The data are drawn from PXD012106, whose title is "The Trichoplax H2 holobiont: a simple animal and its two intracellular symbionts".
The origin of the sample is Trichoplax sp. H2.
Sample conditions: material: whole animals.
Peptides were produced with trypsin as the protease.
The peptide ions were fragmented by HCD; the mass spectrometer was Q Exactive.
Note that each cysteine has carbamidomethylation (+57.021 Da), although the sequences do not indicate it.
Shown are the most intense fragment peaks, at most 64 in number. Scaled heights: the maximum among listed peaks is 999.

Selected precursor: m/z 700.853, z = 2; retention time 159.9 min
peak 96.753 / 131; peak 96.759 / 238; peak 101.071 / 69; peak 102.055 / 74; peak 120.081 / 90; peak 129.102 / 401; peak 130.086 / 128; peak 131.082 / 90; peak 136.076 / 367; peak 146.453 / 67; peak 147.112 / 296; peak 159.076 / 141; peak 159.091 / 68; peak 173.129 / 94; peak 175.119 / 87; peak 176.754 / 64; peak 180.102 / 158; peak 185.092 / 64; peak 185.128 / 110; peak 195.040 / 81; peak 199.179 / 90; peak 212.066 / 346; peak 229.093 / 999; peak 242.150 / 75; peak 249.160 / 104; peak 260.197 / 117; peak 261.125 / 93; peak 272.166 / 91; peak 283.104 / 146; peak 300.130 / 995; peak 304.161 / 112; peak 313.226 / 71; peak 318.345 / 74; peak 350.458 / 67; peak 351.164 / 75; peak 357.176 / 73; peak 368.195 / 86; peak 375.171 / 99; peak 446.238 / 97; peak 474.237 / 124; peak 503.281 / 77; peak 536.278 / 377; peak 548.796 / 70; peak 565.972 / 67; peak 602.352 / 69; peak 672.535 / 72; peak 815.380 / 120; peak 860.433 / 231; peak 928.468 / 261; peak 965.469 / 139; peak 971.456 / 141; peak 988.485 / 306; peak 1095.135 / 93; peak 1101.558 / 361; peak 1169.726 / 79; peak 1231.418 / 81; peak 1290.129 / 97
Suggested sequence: NNALQEEVNELK - 0.99
Modifications: none
Formula: C58H97N17O23
Explained intensity: 53%
Backbone bonds with an ion: 8 of 11
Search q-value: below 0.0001
From protein: c-Myc-binding protein (TRIADDRAFT_64311, B3S9S1)
Precursor neutral mass: 1399.691 Da
Peak annotations: 101.071 -> Imm-Q; 102.055 -> Imm-E; 129.102 -> y1-H2O; 130.086 -> y1-NH3; 147.112 -> y1; 185.128 -> AL internal; 212.066 -> b2-NH3; 229.093 -> b2; 242.150 -> LQ internal; 260.197 -> y2; 283.104 -> b3-NH3; 300.130 -> b3; 357.176 -> NEL internal; 503.281 -> y4; 602.352 -> y5; 860.433 -> y7; 971.456 -> y8-NH3; 988.485 -> y8; 1101.558 -> y9